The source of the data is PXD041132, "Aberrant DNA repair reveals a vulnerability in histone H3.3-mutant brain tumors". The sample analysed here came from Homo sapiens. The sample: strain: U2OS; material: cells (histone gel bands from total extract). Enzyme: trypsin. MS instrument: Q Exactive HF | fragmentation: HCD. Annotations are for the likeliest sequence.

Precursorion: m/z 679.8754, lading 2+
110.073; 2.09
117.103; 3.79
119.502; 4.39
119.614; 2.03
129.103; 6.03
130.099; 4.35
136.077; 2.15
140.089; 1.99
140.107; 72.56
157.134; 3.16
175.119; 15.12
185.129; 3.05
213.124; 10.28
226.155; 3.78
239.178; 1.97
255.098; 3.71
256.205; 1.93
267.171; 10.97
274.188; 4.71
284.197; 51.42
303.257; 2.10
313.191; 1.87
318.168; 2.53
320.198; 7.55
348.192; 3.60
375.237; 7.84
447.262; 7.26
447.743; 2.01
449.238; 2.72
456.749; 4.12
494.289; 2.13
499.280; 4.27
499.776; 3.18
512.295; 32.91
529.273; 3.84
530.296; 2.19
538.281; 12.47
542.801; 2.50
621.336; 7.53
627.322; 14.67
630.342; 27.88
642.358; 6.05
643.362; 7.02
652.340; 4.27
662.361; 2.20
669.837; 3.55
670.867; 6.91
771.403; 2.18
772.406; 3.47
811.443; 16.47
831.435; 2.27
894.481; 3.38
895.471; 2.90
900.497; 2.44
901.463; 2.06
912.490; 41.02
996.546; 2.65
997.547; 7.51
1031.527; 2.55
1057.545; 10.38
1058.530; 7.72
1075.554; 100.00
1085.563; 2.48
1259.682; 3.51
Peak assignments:
immonium H: 110.073
immonium Y: 136.077
y1: 175.119
a2: 256.205
b2-NH3: 267.171
y2: 274.188
b2: 284.197
int(K[Propionyl]Y-CO): 320.198
int(K[Propionyl]Y): 348.192
y3: 375.237
b3: 447.262
y7-H2O^2: 447.743
int(K[Propionyl]YT): 449.238
y7^2: 456.749
y4-H2O: 494.289
y4: 512.295
y8-H2O^2: 529.273
b4-H2O: 530.296
y8^2: 538.281
y9-H2O^2: 621.336
y5: 627.322
y9^2: 630.342
p-H2O^2: 670.867
y6: 811.443
y7-H2O: 894.481
y7-NH3: 895.471
y7: 912.490
y8-H2O: 1057.545
y8-NH3: 1058.530
y8: 1075.554
b8: 1085.563
y9: 1259.682
Suggested sequence: VK[Propionyl]YTK[Propionyl]DHTVR (highly likely, 90%)
Chemical formula: C61H99N17O18
Monoisotopic mass: 1357.7354 Da
Error: +0.6 ppm
Matched intensity: 69%
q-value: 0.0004
Source protein: Transcription intermediary factor 1-beta (TRIM28, Q13263)
Organism: Homo sapiens
Measured neutral mass: 1357.736 Da
Order not fixed by the main ion series: none